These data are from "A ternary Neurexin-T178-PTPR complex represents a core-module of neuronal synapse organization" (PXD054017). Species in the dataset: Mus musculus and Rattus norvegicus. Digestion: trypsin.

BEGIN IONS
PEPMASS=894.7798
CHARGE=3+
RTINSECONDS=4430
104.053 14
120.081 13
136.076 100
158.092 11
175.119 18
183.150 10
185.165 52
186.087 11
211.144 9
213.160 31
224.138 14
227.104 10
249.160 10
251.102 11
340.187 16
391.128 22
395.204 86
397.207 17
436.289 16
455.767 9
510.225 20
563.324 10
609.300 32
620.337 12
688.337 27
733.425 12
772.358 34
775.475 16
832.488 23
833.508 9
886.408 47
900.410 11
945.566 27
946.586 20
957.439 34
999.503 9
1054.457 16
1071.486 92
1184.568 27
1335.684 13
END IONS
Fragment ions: y1 at 175.119; y3 at 395.204; y4 at 510.225; y5 at 609.300; y6 at 772.358; y7 at 886.408; y8 at 957.439; y9 at 1071.486; y10 at 1184.568; b2 at 213.160; b7 at 775.475; b8 at 832.488; b9 at 945.566; b13 at 1335.684; y1-NH3 at 158.092; y9-NH3 at 1054.457; b4-H2O at 436.289; a2 at 185.165; internal PL-CO at 183.150; internal NA at 186.087; internal PL at 211.144; internal MGSD at 391.128; immonium M at 104.053; immonium Y at 136.076
Rank 1: VILQPLE[Dehydrated]GIMGSDYINANYVDGYR (tentative)
Precursor neutral mass: 2681.318 Da